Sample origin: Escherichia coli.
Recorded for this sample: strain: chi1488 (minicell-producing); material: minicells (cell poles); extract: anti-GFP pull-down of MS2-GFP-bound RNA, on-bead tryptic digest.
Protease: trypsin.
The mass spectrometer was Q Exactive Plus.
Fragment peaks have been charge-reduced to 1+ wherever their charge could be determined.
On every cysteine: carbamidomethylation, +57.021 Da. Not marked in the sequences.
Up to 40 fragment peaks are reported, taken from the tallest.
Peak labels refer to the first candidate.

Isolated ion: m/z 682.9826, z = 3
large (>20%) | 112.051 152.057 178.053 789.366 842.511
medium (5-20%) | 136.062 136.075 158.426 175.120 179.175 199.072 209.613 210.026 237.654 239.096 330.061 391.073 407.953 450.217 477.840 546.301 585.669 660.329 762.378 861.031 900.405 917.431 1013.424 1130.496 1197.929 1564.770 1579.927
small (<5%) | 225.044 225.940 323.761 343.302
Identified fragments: 175.120 y1 +R, 660.329 y5, 789.366 y6 +E, 917.431 y7 +Q, 1130.496 b11, 900.405 y7-NH3, 450.217 y7-H2O++, 1013.424 b10-H2O
Best match: ADGRNDVESSVQEENLER
Confidence in the match: tentative, 60%
Competing matches: other [tentative, 40%]